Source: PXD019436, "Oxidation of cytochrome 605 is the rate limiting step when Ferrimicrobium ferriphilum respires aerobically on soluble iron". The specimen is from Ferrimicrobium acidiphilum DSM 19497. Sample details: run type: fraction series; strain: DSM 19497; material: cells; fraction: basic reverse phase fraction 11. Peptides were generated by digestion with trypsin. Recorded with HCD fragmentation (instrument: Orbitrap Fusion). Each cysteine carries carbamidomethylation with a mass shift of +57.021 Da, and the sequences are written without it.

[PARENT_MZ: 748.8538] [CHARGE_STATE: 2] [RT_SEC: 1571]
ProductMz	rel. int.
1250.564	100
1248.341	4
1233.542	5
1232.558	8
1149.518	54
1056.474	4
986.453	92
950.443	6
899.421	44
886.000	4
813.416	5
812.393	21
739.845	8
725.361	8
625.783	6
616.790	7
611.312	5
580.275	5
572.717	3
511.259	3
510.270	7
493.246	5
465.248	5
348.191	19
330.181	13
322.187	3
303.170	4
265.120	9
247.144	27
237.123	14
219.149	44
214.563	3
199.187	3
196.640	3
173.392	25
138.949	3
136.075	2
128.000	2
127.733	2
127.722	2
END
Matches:
* FVTYSSSNTSTFR (almost certain, 99%)
Mods: none
Mass error: -0.9 ppm
Cleavages seen: 9 of 12
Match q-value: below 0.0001
From protein: Uncharacterized protein (FEAC_24340, A0A0D8FRA0)
Protein positions: 660-672
Taxon: Ferrimicrobium acidiphilum
Neutral mass: 1495.693 Da
Order not fixed by the main ion series: F1-V2, S10-T11, F12-R13
Annotation: y11 (1250.564); y9 (986.453); y10 (1149.518); a2 (219.149); y8 (899.421); b2 (247.144); y7 (812.393); b3 (348.191); internal TY-CO (237.123); b3-H2O (330.181); internal TY (265.120); p-H2O^2 (739.845); y6 (725.361); y11-H2O (1232.558); y4 (510.270); y11^2 (625.783); y5 (611.312); b5-H2O (580.275); b4-H2O (493.246); y11-NH3 (1233.542); b10-H2O (1056.474); b4 (511.259); y2 (322.187); Imm-Y (136.075)